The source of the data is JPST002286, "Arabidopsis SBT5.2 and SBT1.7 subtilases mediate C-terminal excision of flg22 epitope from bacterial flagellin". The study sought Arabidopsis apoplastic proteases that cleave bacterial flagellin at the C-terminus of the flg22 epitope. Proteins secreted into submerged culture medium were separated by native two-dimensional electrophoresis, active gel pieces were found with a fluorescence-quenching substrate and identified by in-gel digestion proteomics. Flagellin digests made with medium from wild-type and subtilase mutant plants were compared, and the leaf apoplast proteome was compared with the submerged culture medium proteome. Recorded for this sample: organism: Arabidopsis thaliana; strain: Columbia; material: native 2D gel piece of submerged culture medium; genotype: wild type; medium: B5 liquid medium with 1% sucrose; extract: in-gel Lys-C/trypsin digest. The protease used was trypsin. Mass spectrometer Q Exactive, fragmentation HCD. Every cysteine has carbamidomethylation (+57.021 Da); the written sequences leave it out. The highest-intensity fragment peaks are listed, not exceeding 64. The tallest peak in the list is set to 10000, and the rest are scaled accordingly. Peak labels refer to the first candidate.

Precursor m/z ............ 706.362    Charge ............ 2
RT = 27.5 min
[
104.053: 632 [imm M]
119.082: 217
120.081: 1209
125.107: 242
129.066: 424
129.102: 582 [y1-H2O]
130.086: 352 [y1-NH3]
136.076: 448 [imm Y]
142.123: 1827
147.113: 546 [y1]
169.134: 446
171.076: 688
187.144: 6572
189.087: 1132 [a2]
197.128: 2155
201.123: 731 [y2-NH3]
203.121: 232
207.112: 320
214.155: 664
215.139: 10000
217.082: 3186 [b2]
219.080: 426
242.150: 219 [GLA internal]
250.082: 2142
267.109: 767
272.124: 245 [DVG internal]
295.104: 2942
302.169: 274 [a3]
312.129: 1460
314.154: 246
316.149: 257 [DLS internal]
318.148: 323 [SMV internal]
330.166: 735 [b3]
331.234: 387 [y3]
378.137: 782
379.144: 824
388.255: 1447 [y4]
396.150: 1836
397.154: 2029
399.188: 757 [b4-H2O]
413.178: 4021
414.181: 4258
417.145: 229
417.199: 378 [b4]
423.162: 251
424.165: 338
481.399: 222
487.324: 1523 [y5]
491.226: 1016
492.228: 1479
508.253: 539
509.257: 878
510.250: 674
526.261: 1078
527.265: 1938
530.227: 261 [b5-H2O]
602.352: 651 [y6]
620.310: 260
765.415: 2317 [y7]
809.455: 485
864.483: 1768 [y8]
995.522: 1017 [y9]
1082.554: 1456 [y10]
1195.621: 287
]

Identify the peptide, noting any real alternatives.
TDLSMVYDVGLAK, very high

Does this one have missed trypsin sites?
There are none.

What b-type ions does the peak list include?
b2, b3 and b4.

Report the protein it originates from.
Glucan endo-1,3-beta-glucosidase 7 (At4g34480, Q9M069, Arabidopsis thaliana), residues 335 to 347; it is shared, with other genes numbering 4.

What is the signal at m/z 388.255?
The signal at m/z 388.255 corresponds to y4, namely the last 4 residues (GLAK), charge 1+.